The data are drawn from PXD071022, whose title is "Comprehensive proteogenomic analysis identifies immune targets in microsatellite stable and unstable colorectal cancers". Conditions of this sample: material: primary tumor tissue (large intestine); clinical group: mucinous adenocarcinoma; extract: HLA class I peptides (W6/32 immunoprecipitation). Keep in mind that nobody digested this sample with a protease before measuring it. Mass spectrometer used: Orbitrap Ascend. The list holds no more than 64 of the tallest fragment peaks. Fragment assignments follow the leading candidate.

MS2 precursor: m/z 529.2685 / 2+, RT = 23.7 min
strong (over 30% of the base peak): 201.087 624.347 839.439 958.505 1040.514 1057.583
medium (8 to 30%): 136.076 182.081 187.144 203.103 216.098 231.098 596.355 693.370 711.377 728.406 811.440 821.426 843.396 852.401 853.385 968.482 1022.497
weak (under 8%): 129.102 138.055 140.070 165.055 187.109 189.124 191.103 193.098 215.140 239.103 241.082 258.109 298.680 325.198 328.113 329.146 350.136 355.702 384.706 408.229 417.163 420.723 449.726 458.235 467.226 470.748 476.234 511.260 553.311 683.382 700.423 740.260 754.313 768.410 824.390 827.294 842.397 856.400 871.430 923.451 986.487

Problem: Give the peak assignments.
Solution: 986.487 [y9]; 325.198 [b3 +APR]; 511.260 [b5 +EG]; 624.347 [b6 +I]; 711.377 [b7 +S]; 839.439 [b8 +Q]; 968.482 [b9 +E]; 201.087 [y2-H2O]; 329.146 [y3-H2O]; 417.163 [y4-NH3]; 871.430 [y8-H2O]; 693.370 [b7-H2O]; 821.426 [b8-H2O]; 476.234 [b9-NH3^2]; 596.355 [a6]; 683.382 [a7]; 811.440 [a8]; 553.311 [internal PREGI]

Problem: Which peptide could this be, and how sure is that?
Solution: APREGISQEA (0.99)

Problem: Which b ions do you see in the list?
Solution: b3, b5, b6, b7, b8 and b9.

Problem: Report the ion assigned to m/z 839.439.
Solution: The identity of the m/z 839.439 peak is b8: the first 8 residues (APREGISQ), charge 1+.

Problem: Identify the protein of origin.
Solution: Talin-1 (TLN1, Q9Y490), residues 1688 to 1697.